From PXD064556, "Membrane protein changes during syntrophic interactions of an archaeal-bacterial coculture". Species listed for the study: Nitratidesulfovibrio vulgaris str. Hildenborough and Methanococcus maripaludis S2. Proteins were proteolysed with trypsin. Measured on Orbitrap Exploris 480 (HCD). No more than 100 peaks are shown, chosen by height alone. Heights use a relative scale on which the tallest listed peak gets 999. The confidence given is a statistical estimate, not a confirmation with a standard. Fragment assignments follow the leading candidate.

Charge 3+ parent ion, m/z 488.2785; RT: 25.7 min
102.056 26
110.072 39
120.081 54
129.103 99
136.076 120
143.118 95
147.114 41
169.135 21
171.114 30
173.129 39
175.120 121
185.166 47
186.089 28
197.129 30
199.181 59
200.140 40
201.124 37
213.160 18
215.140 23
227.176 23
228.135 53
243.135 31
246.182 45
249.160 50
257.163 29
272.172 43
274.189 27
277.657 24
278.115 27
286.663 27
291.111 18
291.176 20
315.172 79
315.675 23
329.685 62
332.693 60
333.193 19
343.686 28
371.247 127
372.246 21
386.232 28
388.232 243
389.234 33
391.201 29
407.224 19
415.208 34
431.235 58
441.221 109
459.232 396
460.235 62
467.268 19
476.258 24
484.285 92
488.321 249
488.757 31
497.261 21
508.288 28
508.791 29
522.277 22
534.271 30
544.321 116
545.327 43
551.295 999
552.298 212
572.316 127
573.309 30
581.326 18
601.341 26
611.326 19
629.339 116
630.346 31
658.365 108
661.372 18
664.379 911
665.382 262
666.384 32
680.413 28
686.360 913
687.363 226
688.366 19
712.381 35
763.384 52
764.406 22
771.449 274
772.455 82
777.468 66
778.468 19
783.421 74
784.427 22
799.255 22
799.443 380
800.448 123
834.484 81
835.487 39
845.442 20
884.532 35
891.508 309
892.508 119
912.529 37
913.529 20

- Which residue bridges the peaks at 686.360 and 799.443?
  With a residue mass of 113.084, leucine or isoleucine (L/I) matches the gap of 113.083.

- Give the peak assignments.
  y1+: 175.120
y2+: 274.189
y3+: 388.232
y4+: 551.295
y5+: 664.379
y5++: 332.693
y6+: 777.468
y7+: 834.484
y8+: 891.508
b5+: 459.232
b6+: 572.316
b6++: 286.663
b7+: 629.339
b7++: 315.172
b8+: 686.360
b8++: 343.686
b9+: 799.443
b10+: 912.529
y2-NH3+: 257.163
y4-NH3+: 534.271
y10-H2O++: 544.321
b5-H2O+: 441.221
b6-H2O++: 277.657
b7-H2O+: 611.326
a5+: 431.235
a7+: 601.341
a8+: 658.365
a9+: 771.449
a10+: 884.532
internal LG-CO: 143.118
internal LG: 171.114
internal TL-H2O: 197.129
internal II-CO: 199.181
internal TL: 215.140
internal II: 227.176
internal LGG: 228.135
internal YN: 278.115
internal IYN: 391.201
imm Y: 136.076
b7++ isotope: 315.675
y5++ isotope: 333.193
y3+ isotope: 389.234
b5+ isotope: 460.235
y4+ isotope: 552.298
b7+ isotope: 630.346
y5+ isotope: 665.382
y5+ 2nd isotope: 666.384
b8+ isotope: 687.363
b8+ 2nd isotope: 688.366
a9+ isotope: 772.455
y6+ isotope: 778.468
b9+ isotope: 800.448
y7+ isotope: 835.487
y8+ isotope: 892.508
b10+ isotope: 913.529

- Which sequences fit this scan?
  RGGSTLGGIIYNVR
Probability: 99%